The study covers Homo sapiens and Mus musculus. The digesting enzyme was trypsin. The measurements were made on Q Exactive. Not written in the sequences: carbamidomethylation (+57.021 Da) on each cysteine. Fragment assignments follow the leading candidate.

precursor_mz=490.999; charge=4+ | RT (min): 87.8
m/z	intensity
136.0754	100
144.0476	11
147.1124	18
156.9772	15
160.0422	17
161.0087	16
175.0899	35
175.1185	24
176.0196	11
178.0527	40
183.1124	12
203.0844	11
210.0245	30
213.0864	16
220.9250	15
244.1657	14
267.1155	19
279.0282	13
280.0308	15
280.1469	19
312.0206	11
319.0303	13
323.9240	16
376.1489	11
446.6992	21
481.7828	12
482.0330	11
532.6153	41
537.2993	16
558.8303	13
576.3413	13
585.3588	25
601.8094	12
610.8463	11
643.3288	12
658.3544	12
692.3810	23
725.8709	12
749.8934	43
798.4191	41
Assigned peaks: 147.1124 y1, 610.8463 y9++, 692.3810 y10++, 749.8934 y11++, 798.4191 y12++, 532.6153 y12+++, 203.0844 b2, 175.0899 a2, 376.1489 internal YPD, 136.0754 imm. Y
Assignment: AMYPDYFAKREQWKK, 90%
PTMs: none | Molecular formula: C92H133N23O23S | Monoisotopic mass: 1959.9665 Da | Source protein: NADH dehydrogenase [ubiquinone] 1 beta subcomplex subunit 9 (NDUFB9, Q9Y6M9) | Position in protein: 113-127 | Protein's organism: Homo sapiens | Order taken from the database: A1-M2, F7-K14